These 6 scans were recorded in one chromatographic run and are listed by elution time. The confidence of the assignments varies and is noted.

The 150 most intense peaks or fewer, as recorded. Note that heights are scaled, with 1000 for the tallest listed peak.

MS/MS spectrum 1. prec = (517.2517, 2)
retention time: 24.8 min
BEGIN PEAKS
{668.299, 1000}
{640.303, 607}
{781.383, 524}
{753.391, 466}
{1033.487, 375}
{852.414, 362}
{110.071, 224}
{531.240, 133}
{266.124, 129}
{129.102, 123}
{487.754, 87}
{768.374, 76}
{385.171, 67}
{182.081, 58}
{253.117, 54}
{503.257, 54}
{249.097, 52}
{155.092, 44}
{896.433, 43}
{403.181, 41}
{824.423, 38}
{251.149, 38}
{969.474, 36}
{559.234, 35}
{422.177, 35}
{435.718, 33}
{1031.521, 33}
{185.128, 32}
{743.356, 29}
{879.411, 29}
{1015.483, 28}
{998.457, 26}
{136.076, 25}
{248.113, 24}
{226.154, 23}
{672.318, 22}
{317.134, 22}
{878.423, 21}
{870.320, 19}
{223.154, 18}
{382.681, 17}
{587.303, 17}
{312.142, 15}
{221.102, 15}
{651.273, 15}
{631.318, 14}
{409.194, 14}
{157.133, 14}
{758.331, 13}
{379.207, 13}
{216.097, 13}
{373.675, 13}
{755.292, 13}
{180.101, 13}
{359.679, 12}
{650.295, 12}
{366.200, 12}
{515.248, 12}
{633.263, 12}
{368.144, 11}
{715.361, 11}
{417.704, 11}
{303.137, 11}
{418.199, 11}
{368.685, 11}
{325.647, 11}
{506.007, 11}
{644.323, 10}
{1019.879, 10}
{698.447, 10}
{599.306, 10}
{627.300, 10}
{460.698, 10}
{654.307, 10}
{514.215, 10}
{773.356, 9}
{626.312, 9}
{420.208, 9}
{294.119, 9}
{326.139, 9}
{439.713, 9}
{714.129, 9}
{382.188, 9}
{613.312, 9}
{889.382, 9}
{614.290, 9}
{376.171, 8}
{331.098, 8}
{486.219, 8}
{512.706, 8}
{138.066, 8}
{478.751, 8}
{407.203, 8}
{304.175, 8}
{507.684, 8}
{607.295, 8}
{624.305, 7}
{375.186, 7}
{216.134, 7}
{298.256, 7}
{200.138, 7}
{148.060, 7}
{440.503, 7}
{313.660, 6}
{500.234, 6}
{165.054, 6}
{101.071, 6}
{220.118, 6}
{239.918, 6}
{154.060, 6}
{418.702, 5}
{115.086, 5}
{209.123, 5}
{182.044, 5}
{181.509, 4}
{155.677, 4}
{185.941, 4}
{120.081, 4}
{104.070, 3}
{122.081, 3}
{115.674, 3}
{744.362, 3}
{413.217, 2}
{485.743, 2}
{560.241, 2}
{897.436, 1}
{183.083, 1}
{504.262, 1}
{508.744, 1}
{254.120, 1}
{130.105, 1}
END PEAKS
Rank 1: HQHQHLAY [0.99]
Explained intensity: 80% | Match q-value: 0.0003 | From protein: Immediate early response gene 5-like protein (IER5L, Q5T953) | Protein positions: 70-77 | Measured neutral mass: 1032.489 Da | Order taken from the database: none
Peak annotations: 182.081 [y1] | 253.117 [y2] | 366.200 [y3] | 503.257 [y4] | 631.318 [y5] | 768.374 [y6] | 896.433 [y7] | 266.124 [b2] | 403.181 [b3] | 531.240 [b4] | 668.299 [b5] | 781.383 [b6] | 852.414 [b7] | 614.290 [y5-NH3] | 879.411 [y7-NH3] | 248.113 [b2-H2O] | 249.097 [b2-NH3] | 385.171 [b3-H2O] | 514.215 [b4-NH3] | 651.273 [b5-NH3] | 325.647 [b5-H2O^2+] | 326.139 [b5-NH3^2+] | 382.188 [b6-H2O^2+] | 382.681 [b6-NH3^2+] | 417.704 [b7-H2O^2+] | 418.199 [b7-NH3^2+] | 375.186 [a3] | 640.303 [a5] | 753.391 [a6] | 824.423 [a7] | 1033.487 [p] | 157.133 [int. LA-CO] | 185.128 [int. LA] | 223.154 [int. HL-CO] | 251.149 [int. HL] | 379.207 [int. QHL] | 101.071 [Imm-Q] | 110.071 [Imm-H] | 136.076 [Imm-Y] | 183.083 [y1 isotope] | 254.120 [y2 isotope] | 418.702 [b7-NH3^2+ isotope] | 504.262 [y4 isotope] | 897.436 [y7 isotope]

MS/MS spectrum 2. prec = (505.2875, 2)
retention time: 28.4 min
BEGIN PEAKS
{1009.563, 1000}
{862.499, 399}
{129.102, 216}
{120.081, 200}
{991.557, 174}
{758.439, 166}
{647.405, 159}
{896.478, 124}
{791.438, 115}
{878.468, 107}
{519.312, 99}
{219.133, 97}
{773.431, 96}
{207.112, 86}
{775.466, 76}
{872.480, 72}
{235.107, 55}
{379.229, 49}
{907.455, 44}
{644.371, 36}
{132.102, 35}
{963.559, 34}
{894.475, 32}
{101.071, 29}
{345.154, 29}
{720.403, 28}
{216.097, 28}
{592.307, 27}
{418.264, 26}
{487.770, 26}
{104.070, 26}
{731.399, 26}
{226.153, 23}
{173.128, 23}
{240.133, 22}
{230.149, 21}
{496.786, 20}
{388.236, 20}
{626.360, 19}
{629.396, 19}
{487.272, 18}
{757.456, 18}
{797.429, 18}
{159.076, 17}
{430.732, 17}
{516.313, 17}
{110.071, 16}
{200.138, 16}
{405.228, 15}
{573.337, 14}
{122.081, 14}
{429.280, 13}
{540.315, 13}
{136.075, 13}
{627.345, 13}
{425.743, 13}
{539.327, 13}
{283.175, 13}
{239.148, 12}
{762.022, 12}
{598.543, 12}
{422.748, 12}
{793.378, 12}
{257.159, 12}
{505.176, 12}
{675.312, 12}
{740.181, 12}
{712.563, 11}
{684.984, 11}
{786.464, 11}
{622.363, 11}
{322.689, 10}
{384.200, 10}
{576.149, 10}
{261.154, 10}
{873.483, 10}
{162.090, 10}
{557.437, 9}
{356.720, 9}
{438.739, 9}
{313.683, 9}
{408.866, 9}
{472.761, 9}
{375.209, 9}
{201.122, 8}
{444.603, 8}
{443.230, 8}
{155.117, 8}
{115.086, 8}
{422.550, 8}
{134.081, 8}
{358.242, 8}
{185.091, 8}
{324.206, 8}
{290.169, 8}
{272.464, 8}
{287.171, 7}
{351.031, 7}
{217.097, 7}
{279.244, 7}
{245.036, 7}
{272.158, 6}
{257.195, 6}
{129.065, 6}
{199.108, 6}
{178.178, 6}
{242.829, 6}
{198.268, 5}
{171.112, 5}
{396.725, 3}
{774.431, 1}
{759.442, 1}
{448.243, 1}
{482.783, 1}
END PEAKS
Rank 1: FSQKTKASL [0.99]
Explained intensity: 68% | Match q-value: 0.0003 | From protein: Hydroxymethylglutaryl-CoA synthase, cytoplasmic (HMGCS1, Q01581) | Protein positions: 327-335 | Measured neutral mass: 1008.560 Da | Order taken from the database: none
Peak annotations: 132.102 [y1] | 219.133 [y2] | 290.169 [y3] | 418.264 [y4] | 519.312 [y5] | 647.405 [y6] | 324.206 [y6^2+] | 775.466 [y7] | 388.236 [y7^2+] | 862.499 [y8] | 235.107 [b2] | 592.307 [b5] | 720.403 [b6] | 791.438 [b7] | 878.468 [b8] | 201.122 [y2-H2O] | 272.158 [y3-H2O] | 629.396 [y6-H2O] | 757.456 [y7-H2O] | 758.439 [y7-NH3] | 379.229 [y7-H2O^2+] | 422.748 [y8-H2O^2+] | 217.097 [b2-H2O] | 345.154 [b3-H2O] | 773.431 [b7-H2O] | 430.732 [b8-H2O^2+] | 207.112 [a2] | 1009.563 [p] | 159.076 [int. AS] | 200.138 [int. KA] | 216.097 [int. SQ] | 230.149 [int. KT] | 257.159 [int. QK] | 287.171 [int. KAS] | 358.242 [int. KTK] | 429.280 [int. KTKA] | 101.071 [Imm-Q] | 120.081 [Imm-F] | 759.442 [y7-NH3 isotope] | 774.431 [b7-H2O isotope]

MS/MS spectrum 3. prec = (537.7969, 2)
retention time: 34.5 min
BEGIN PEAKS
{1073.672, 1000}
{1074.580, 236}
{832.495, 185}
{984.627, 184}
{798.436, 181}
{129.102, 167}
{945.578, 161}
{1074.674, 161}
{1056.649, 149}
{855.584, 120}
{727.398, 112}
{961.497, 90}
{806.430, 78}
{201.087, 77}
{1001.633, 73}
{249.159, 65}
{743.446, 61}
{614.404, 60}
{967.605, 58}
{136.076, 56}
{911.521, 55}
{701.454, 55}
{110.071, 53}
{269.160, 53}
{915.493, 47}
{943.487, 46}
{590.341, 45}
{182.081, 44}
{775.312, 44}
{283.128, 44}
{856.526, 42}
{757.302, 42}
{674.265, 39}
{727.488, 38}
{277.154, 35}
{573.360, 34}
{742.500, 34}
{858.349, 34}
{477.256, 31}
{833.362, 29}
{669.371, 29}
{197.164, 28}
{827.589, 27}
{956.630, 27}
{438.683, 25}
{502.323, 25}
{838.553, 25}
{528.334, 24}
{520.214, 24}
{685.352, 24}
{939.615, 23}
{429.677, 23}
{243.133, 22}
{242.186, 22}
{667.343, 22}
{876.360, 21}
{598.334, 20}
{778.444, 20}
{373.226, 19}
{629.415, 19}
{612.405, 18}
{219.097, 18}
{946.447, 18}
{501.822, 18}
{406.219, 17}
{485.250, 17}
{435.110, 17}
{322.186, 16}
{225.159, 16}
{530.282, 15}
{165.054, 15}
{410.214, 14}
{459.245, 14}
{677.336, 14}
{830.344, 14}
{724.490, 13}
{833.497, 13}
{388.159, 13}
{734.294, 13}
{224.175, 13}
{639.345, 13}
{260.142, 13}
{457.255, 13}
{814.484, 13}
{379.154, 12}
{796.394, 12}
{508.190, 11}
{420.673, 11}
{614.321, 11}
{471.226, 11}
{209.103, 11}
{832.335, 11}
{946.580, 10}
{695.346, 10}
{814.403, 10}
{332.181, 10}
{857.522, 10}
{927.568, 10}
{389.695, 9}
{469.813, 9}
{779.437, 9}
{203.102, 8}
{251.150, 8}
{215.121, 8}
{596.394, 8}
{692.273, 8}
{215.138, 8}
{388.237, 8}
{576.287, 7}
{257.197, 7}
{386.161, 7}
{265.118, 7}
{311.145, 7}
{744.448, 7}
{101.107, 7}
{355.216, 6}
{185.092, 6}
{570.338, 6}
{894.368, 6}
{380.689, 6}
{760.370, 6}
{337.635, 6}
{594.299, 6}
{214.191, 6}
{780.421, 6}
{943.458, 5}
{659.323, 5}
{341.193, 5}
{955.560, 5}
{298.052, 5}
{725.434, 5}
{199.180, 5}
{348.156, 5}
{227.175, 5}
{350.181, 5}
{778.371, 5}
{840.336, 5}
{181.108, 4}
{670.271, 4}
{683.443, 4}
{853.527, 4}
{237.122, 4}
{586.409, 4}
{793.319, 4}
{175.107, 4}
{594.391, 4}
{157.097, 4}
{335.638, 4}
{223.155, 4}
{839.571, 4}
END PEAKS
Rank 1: YLAHLAHHL [0.99]
Explained intensity: 23% | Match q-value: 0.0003 | From protein: Nucleolar protein 6 (NOL6, Q9H6R4) | Protein positions: 206-214 | Measured neutral mass: 1073.579 Da | Order taken from the database: none
Peak annotations: 269.160 [y2] | 406.219 [y3] | 477.256 [y4] | 590.341 [y5] | 727.398 [y6] | 798.436 [y7] | 911.521 [y8] | 277.154 [b2] | 485.250 [b4] | 598.334 [b5] | 669.371 [b6] | 806.430 [b7] | 943.487 [b8] | 251.150 [y2-H2O] | 459.245 [y4-H2O] | 249.159 [a2] | 457.255 [a4] | 570.338 [a5] | 915.493 [a8] | 1074.580 [p] | 110.071 [Imm-H] | 136.076 [Imm-Y]
Apparently also in the isolation window: KLMKKLLEA (2+, m/z 537.34): 219.097 [y2] | 242.186 [b2] | 332.181 [y3] | 373.226 [b3] | 573.360 [y5] | 629.415 [b5] | 701.454 [y6] | 742.500 [b6] | 832.495 [y7] | 855.584 [b7] | 945.578 [y8] | 984.627 [b8]

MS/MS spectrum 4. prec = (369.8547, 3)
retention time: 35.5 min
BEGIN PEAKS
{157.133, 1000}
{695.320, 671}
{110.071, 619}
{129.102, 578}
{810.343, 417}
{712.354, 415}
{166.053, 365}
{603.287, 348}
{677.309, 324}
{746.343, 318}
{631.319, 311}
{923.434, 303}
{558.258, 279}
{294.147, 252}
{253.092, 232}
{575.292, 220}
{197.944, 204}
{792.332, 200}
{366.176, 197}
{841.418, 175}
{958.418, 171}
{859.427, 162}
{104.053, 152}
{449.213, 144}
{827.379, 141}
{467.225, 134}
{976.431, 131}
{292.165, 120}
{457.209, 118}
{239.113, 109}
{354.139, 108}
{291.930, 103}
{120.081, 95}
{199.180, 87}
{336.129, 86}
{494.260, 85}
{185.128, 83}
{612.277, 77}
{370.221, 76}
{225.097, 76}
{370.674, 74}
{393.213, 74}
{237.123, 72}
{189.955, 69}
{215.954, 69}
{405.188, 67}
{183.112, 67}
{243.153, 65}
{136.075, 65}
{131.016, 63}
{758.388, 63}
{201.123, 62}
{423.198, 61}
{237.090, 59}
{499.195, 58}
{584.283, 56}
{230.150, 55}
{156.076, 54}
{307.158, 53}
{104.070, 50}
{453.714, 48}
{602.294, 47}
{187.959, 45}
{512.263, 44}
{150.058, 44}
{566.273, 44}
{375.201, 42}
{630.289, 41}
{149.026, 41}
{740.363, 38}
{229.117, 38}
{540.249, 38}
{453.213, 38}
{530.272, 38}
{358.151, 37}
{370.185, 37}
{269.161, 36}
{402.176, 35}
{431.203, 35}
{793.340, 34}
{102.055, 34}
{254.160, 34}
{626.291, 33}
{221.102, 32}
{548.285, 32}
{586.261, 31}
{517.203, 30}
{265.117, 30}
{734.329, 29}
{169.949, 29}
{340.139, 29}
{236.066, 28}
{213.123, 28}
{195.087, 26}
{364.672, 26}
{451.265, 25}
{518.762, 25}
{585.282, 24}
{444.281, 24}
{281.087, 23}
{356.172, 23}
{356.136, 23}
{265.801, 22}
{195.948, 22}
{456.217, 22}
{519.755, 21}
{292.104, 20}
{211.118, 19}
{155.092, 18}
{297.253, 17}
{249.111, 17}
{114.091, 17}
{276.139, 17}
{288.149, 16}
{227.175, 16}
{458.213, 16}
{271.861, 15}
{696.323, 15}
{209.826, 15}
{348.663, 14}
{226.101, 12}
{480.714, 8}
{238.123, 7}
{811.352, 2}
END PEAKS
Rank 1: AILDHTYKM(ox) [0.99]
Explained intensity: 60% | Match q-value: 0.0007 | From protein: Actin-like protein 6A (ACTL6A, O96019) | Protein positions: 101-109 | Measured neutral mass: 1106.542 Da | Order taken from the database: none
Peak annotations: 166.053 [y1] | 294.147 [y2] | 457.209 [y3] | 558.258 [y4] | 695.320 [y5] | 810.343 [y6] | 923.434 [y7] | 518.762 [y8^2+] | 185.128 [b2] | 102.055 [y1-CH4SO] | 230.150 [y2-CH4SO] | 276.139 [y2-H2O] | 393.213 [y3-CH4SO] | 494.260 [y4-CH4SO] | 540.249 [y4-H2O] | 631.319 [y5-CH4SO] | 677.309 [y5-H2O] | 746.343 [y6-CH4SO] | 792.332 [y6-H2O] | 859.427 [y7-CH4SO] | 453.213 [y7-H2O^2+] | 157.133 [a2] | 199.180 [int. IL-CO] | 201.123 [int. LD-CO] | 211.118 [int. HT-CO] | 221.102 [int. HT-H2O] | 225.097 [int. DH-CO] | 227.175 [int. IL] | 229.117 [int. LD] | 237.123 [int. TY-CO] | 239.113 [int. HT] | 253.092 [int. DH] | 265.117 [int. TY] | 292.165 [int. YK] | 336.129 [int. DHT-H2O] | 354.139 [int. DHT] | 366.176 [int. LDH] | 402.176 [int. HTY] | 467.225 [int. LDHT] | 517.203 [int. DHTY] | 530.272 [int. HTYK] | 104.053 [Imm-M] | 110.071 [Imm-H] | 136.075 [Imm-Y] | 226.101 [int. DH-CO isotope] | 458.213 [y3 isotope] | 696.323 [y5 isotope] | 793.340 [y6-H2O isotope] | 811.352 [y6 isotope]

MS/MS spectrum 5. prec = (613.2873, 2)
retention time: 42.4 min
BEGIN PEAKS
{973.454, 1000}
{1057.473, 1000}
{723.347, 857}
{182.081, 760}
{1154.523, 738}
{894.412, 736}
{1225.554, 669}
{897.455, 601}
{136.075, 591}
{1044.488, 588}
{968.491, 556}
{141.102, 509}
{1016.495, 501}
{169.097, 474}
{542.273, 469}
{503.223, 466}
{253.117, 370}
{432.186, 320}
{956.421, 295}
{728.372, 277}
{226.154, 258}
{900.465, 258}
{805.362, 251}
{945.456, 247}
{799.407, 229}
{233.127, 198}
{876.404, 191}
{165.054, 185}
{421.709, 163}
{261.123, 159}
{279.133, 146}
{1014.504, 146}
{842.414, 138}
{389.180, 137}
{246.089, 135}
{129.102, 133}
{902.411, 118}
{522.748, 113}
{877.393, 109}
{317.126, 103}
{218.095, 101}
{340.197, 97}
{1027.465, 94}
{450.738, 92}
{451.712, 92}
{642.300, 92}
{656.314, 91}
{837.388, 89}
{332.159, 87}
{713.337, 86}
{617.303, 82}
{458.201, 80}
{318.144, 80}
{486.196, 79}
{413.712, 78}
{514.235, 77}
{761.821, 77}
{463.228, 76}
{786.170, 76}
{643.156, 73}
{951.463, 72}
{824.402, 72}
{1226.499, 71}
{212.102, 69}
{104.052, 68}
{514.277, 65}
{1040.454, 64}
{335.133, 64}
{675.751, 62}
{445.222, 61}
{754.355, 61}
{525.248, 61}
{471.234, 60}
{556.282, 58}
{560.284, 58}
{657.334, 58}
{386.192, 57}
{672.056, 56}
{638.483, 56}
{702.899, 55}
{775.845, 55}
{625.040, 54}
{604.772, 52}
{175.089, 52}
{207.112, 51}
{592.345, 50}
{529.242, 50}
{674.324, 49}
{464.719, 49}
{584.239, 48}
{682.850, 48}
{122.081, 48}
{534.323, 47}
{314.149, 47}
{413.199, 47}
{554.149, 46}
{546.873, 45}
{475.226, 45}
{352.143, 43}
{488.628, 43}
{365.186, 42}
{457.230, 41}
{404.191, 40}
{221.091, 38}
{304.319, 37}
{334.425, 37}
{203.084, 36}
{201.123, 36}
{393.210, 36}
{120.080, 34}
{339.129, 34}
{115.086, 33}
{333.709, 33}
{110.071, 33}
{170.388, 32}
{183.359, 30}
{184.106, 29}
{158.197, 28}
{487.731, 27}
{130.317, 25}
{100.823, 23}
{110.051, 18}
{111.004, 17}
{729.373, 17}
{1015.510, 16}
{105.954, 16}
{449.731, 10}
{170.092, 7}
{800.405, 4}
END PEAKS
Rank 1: APYGNPKNMAY [0.99]
Explained intensity: 66% | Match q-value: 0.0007 | From protein: Protein FAM168A (FAM168A, Q92567) | Protein positions: 12-22 | Measured neutral mass: 1224.560 Da | Order taken from the database: P6-K7
Peak annotations: 182.081 [y1] | 253.117 [y2] | 723.347 [y6] | 837.388 [y7] | 894.412 [y8] | 1057.473 [y9] | 529.242 [y9^2+] | 1154.523 [y10] | 169.097 [b2] | 332.159 [b3] | 389.180 [b4] | 503.223 [b5] | 728.372 [b7] | 842.414 [b8] | 421.709 [b8^2+] | 973.454 [b9] | 1044.488 [b10] | 522.748 [b10^2+] | 1040.454 [y9-NH3] | 314.149 [b3-H2O] | 486.196 [b5-NH3] | 824.402 [b8-H2O] | 413.199 [b8-NH3^2+] | 956.421 [b9-NH3] | 1027.465 [b10-NH3] | 514.235 [b10-NH3^2+] | 141.102 [a2] | 475.226 [a5] | 945.456 [a9] | 1016.495 [a10] | 604.772 [p-NH3^2+] | 175.089 [int. MA-CO] | 184.106 [int. NP-CO] | 203.084 [int. MA] | 212.102 [int. NP] | 218.095 [int. NM-CO] | 221.091 [int. YG] | 226.154 [int. PK] | 233.127 [int. PY-CO] | 246.089 [int. NM] | 261.123 [int. PY] | 317.126 [int. NMA] | 318.144 [int. PYG] | 335.133 [int. YGN] | 340.197 [int. NPK] | 432.186 [int. PYGN] | 445.222 [int. KNMA] | 471.234 [int. PKNM] | 542.273 [int. PKNMA] | 657.334 [int. PYGNPK] | 104.052 [Imm-M] | 136.075 [Imm-Y] | 729.373 [b7 isotope]

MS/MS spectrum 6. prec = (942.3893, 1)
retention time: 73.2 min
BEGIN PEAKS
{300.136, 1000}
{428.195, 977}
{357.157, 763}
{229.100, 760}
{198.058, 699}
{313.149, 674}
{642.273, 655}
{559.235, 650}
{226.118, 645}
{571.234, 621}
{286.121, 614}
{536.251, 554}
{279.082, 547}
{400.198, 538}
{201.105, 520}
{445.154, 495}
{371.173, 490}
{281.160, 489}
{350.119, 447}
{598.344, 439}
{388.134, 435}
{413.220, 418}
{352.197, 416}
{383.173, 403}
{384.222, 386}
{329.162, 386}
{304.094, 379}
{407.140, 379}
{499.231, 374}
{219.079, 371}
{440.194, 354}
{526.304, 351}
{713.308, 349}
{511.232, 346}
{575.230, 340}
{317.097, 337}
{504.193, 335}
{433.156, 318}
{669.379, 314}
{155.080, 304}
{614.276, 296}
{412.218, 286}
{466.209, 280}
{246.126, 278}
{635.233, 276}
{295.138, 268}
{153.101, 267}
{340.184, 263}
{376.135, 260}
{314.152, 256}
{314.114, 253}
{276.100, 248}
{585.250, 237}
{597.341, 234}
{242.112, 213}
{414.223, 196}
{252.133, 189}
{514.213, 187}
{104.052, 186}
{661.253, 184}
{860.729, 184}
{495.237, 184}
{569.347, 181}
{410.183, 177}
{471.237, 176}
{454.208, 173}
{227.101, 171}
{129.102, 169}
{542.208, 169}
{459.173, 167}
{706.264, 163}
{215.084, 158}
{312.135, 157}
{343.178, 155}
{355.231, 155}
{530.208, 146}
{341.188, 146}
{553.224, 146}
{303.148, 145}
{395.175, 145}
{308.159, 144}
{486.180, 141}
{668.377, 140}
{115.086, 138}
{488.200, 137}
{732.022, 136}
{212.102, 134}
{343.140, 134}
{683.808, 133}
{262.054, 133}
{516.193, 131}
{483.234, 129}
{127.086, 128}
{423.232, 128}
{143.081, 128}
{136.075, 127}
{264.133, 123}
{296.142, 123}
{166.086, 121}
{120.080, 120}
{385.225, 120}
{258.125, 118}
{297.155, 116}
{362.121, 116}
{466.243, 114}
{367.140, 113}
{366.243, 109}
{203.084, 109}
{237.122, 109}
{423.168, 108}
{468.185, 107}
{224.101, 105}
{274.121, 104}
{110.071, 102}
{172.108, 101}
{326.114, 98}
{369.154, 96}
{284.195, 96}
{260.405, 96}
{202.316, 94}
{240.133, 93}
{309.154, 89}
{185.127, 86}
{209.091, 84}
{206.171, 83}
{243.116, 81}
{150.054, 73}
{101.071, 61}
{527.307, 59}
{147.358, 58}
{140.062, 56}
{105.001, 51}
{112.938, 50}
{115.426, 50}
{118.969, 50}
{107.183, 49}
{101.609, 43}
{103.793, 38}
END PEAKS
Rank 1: MM(ox)AGPMAAF [0.75]; alternatively M(ox)MAGPMAAF [0.15]
Localization is not certain.
From protein: Cytokine-like nuclear factor N-PAC (GLYR1, Q49A26) | Protein positions: 192-200 | Measured neutral mass: 941.382 Da
Peak annotations (best match): 166.086 [y1] | 237.122 [y2] | 308.159 [y3] | 536.251 [y5] | 279.082 [b2] | 350.119 [b3] | 407.140 [b4] | 504.193 [b5] | 635.233 [b6] | 706.264 [b7] | 215.084 [b2-CH4SO] | 286.121 [b3-CH4SO] | 343.140 [b4-CH4SO] | 440.194 [b5-CH4SO] | 486.180 [b5-H2O] | 571.234 [b6-CH4SO] | 642.273 [b7-CH4SO] | 713.308 [b8-CH4SO] | 104.052 [Imm-M] | 120.080 [Imm-F]

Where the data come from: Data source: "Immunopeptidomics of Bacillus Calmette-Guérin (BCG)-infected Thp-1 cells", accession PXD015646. Recorded for this sample: organism: Homo sapiens infected with Mycobacterium bovis BCG; strain: THP-1; material: macrophage-like cells (PMA-differentiated); treatment: infection with BCG-GFP; extract: HLA class I-bound peptides (W6/32 immunoprecipitation); fraction: pooled odd HPLC fractions. The workflow contained no protease digestion step. Data were collected on Orbitrap Fusion Lumos.